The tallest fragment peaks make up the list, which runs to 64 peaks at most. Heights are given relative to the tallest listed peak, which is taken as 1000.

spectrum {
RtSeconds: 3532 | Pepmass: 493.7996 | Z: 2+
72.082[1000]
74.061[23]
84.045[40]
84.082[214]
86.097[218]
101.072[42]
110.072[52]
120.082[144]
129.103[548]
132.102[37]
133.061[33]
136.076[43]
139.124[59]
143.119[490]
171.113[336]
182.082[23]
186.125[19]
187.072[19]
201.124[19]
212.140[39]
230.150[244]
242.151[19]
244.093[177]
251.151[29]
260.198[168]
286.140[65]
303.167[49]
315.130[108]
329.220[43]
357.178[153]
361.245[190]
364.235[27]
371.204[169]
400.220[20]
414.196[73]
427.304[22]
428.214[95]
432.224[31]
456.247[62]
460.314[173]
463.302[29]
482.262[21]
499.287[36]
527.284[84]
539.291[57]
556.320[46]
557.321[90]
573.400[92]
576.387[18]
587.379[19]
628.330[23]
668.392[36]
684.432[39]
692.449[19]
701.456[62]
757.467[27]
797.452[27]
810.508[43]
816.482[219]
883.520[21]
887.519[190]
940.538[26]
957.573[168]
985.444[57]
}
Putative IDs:
- VADQIVTKL [confident, 99%]
Elemental formula: C44H79N11O14
Explained intensity: 71%
Protein match: DNA topoisomerase 2-alpha (TOP2A, P11388)
Protein's organism: Homo sapiens
Residues whose order the peaks leave open: none
Fragment matches: V immonium 72.082, T immonium 74.061, Q-17 immonium 84.045, K-17 immonium 84.082, L/I immonium 86.097, Q immonium 101.072, y1 132.102, a2 143.119, b2 171.113, internal-AD 187.072, internal-VT 201.124, internal-TK-18 212.140, internal-TK 230.150, internal-QI 242.151, internal-DQ 244.093, y2 260.198, b3 286.140, internal-ADQ 315.130, internal-VTK 329.220, internal-DQI 357.178, y3 361.245, b4 414.196, internal-ADQI 428.214, internal-DQIV 456.247, y4 460.314, a5 499.287, b5 527.284, y5 573.400, y6-17 684.432, y6 701.456, y7 816.482, y8 887.519

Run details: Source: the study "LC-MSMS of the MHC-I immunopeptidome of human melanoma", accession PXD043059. This sample is of Homo sapiens origin. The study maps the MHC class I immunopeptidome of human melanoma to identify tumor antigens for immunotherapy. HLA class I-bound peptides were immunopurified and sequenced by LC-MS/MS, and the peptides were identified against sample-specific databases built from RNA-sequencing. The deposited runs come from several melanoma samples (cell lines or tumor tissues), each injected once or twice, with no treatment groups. Conditions of this sample: extract: MHC class I immunoprecipitated peptides. Prep note: protease digestion skipped. Instrument | orbitrap.